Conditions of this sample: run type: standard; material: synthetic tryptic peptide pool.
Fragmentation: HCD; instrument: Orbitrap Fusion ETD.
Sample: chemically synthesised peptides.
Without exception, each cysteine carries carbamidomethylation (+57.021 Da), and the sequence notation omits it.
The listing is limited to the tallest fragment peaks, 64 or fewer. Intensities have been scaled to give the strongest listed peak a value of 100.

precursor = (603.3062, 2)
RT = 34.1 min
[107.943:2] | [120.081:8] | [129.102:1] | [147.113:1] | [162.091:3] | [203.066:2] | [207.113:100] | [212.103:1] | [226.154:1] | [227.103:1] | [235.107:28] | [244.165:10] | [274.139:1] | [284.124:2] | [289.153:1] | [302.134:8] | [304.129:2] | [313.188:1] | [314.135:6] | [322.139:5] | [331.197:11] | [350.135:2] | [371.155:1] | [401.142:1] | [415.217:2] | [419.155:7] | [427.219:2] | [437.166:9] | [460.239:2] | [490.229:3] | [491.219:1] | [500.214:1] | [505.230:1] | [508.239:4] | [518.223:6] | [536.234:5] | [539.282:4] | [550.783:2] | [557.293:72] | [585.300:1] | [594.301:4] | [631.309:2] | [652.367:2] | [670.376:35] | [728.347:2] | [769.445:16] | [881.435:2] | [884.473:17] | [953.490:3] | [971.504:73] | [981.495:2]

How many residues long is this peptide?
Peptide length = 11 residues.

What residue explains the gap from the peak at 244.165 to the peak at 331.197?
Observed difference: 87.032. Matching residue: serine (S). Residue mass: 87.032.

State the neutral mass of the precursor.
A neutral mass of 1204.598 Da follows from (m/z − 1.00728) × 2.

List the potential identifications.
  SFSDVLPESPK, secure, 99%

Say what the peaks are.
120.081 -> imm(F), 129.102 -> y1-H2O+, 147.113 -> y1+, 203.066 -> SD internal, 207.113 -> a2+, 226.154 -> y2-H2O+, 227.103 -> PE internal, 235.107 -> b2+, 244.165 -> y2+, 284.124 -> SDV-H2O internal, 302.134 -> SDV internal, 304.129 -> b3-H2O+, 313.188 -> y3-H2O+, 314.135 -> PES internal, 322.139 -> b3+, 331.197 -> y3+, 350.135 -> FSD internal, 415.217 -> SDVL internal, 419.155 -> b4-H2O+, 427.219 -> LPES internal, 437.166 -> b4+, 460.239 -> y4+, 508.239 -> a5+, 518.223 -> b5-H2O+, 536.234 -> b5+, 539.282 -> y5-H2O+, 550.783 -> y10-H2O++, 557.293 -> y5+, 594.301 -> p-H2O++, 631.309 -> b6-H2O+, 652.367 -> y6-H2O+, 670.376 -> y6+, 769.445 -> y7+, 884.473 -> y8+, 953.490 -> y9-H2O+, 971.504 -> y9+

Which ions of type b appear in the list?
b2, b3, b4 and b5.

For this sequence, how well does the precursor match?
m/z calculated: 603.3061. Resulting error: +0.2 ppm.

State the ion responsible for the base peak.
The ion a2+ accounts for m/z 207.113: the first 2 residues (SF), charge 1+, minus CO.